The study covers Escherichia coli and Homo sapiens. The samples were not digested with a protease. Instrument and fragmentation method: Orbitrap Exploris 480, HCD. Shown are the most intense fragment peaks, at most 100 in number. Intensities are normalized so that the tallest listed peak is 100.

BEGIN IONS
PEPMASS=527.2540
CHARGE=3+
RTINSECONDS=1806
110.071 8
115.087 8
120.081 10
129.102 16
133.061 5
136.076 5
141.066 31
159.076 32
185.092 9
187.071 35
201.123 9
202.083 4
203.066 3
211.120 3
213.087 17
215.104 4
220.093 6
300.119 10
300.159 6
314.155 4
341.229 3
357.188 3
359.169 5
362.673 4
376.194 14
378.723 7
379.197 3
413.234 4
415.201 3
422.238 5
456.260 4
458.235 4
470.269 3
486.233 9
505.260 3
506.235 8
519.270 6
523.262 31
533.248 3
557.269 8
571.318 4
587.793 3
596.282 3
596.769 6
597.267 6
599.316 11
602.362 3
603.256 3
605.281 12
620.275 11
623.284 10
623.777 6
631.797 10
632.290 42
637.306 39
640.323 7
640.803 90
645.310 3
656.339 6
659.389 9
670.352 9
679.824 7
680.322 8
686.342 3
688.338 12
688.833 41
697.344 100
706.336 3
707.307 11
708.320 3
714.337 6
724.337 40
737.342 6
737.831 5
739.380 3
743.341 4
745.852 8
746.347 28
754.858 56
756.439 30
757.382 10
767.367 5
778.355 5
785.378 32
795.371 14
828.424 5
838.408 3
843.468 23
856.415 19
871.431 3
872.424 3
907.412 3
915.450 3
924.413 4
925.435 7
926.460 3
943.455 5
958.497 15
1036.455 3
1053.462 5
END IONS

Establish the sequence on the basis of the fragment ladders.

The neutral mass is 1578.740 Da for the 3+ precursor at m/z 527.2540.

Series: y; read from: C-terminus; start: water plus a proton (19.018):
y1 133.061: +114.043 = N
y2 220.093: +87.032 = S
y3 376.194: +156.101 = R
y4 523.262: +147.068 = F
y5 637.306: +114.044 = N
y6 724.337: +87.031 = S
y7 795.371: +71.034 = A
y8 924.413: +129.042 = E
y9 1053.462: +129.049 = E
Subtract the last y ion from the whole peptide (MH+): 526.29 = a gap, left open

b ions in order from the N-terminus, measured from a proton (1.007):
b 187.071: +186.064 = a gap (could be W, or A + D, or E + G, in either order)
b 656.339: +469.268 = a gap, left open
b 785.378: +129.039 = E
b 856.415: +71.037 = A
b 943.455: +87.040 = S

Given the precursor mass, the b ion at 187.071 and the y ion at 1053.462 break bonds that are 340.22 apart: a gap, left open

What the steps support is [gap 186.064][gap 340.22]EEASNFRSN; they leave the rest open.

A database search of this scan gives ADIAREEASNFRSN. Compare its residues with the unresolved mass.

AD accounts for the 186.064 gap (calc. 186.064).
IAR accounts for the 340.22 gap (calc. 340.222).
Total: 1578.739 Da calculated, 1578.740 Da from the precursor.

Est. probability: 0.99
Labelled peaks:
* 133.061 = y1
* 220.093 = y2
* 376.194 = y3
* 523.262 = y4
* 637.306 = y5
* 724.337 = y6
* 362.673 = y6^2
* 795.371 = y7
* 924.413 = y8
* 1053.462 = y9
* 605.281 = y10^2
* 640.803 = y11^2
* 697.344 = y12^2
* 754.858 = y13^2
* 187.071 = b2
* 656.339 = b6
* 785.378 = b7
* 856.415 = b8
* 943.455 = b9
* 202.083 = y2-H2O
* 203.066 = y2-NH3
* 359.169 = y3-NH3
* 506.235 = y4-NH3
* 620.275 = y5-NH3
* 707.307 = y6-NH3
* 778.355 = y7-NH3
* 596.282 = y10-H2O^2
* 596.769 = y10-NH3^2
* 631.797 = y11-H2O^2
* 632.290 = y11-NH3^2
* 688.338 = y12-H2O^2
* 688.833 = y12-NH3^2
* 745.852 = y13-H2O^2
* 746.347 = y13-NH3^2
* 767.367 = b7-H2O
* 838.408 = b8-H2O
* 925.435 = b9-H2O
* 159.076 = a2
* 757.382 = a7
* 828.424 = a8
* 915.450 = a9
* 341.229 = int(IAR)
* 357.188 = int(ARE)
* 470.269 = int(IARE)
* 486.233 = int(AREE)
* 120.081 = imm F
* 597.267 = y10-NH3^2 M+1